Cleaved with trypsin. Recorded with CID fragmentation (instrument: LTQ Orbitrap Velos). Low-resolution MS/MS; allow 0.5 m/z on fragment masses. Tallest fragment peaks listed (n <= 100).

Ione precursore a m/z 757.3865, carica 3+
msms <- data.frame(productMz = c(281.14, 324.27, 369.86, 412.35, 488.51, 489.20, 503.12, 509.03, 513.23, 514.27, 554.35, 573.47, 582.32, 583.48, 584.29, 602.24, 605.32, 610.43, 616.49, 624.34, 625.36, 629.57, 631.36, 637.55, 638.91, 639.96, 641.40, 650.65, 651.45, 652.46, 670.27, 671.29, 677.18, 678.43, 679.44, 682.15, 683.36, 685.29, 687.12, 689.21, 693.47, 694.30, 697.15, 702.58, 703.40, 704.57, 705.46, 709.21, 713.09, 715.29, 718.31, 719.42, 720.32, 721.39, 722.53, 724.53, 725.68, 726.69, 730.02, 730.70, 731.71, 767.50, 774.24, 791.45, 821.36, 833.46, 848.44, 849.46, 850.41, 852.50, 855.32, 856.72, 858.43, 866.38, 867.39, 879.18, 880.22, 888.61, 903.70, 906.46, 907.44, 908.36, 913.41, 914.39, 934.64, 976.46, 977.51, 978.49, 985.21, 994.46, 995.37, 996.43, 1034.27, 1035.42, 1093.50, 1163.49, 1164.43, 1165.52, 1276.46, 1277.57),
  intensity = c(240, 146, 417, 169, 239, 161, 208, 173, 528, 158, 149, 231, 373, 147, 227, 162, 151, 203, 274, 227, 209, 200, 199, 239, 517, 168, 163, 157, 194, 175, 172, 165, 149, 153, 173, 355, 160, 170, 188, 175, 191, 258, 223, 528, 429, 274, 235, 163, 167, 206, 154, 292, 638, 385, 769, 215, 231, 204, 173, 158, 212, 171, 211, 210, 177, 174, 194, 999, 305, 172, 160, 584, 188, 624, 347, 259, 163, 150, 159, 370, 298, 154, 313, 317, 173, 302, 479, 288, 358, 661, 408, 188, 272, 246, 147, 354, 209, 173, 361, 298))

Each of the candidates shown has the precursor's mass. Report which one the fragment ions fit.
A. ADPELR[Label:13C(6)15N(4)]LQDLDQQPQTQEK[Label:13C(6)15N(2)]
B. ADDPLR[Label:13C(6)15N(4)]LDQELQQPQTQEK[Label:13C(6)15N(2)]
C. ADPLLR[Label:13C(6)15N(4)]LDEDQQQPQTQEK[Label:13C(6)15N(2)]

The answer is B. The counts of b and y ions that match are 10 for A, 19 for B and 11 for C.

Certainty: almost certain
Ion assignments: 369.86 -> y6²⁺ | 513.23 -> y4 | 514.27 -> y4 M+1 | 554.35 -> y9²⁺ | 582.32 -> b10²⁺ | 638.91 -> b11²⁺ | 641.40 -> y5 | 702.58 -> b12²⁺ | 791.45 -> b7 | 866.38 -> y7 | 867.39 -> y7 M+1 | 906.46 -> b8 | 985.21 -> y16²⁺ | 994.46 -> y8 | 995.37 -> y8 M+1 | 1163.49 -> b10 | 1164.43 -> b10 M+1 | 1276.46 -> b11 | 1277.57 -> b11 M+1